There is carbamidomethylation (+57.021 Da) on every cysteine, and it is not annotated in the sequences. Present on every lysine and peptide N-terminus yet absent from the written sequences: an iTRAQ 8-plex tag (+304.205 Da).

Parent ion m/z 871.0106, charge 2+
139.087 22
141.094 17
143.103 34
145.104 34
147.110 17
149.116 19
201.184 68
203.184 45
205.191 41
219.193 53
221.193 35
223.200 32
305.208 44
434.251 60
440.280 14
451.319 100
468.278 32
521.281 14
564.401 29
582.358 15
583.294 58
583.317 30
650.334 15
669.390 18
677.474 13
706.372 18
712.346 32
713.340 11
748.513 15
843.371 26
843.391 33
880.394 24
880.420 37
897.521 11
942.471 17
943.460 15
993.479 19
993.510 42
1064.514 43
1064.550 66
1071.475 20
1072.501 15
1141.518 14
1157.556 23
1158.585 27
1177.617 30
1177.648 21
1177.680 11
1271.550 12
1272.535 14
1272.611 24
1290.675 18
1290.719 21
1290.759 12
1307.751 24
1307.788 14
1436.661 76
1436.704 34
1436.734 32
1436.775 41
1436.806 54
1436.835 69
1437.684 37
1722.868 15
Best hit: ESETELALLK, probability 99%
Modified residues: only the fixed ones; Calculated monoisotopic mass: 1740.0130 Da; Mass error: -3.7 ppm; Matched intensity: 24%; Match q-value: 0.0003; Neutral mass: 1740.007 Da; Residues whose order the peaks leave open: T4-E5
Annotation: y1 = 451.319, b7 = 1064.550, b1 = 434.251, b6 = 993.510, b5 = 880.420, b8 = 1177.617, y2 = 564.401, b9 = 1290.719, b3 = 650.334, y4 = 748.513, b2 = 521.281, y9 = 1307.788, y3 = 677.474, y9-NH3 = 1290.759

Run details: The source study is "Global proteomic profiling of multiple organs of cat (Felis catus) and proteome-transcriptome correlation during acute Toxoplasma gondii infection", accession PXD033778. In terms of species, the sample is from Felis catus. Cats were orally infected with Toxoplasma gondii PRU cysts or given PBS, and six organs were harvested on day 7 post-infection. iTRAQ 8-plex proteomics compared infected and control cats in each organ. Sample conditions: time: 7 days post-infection. enzyme=trypsin. MS/MS acquired on TripleTOF 5600.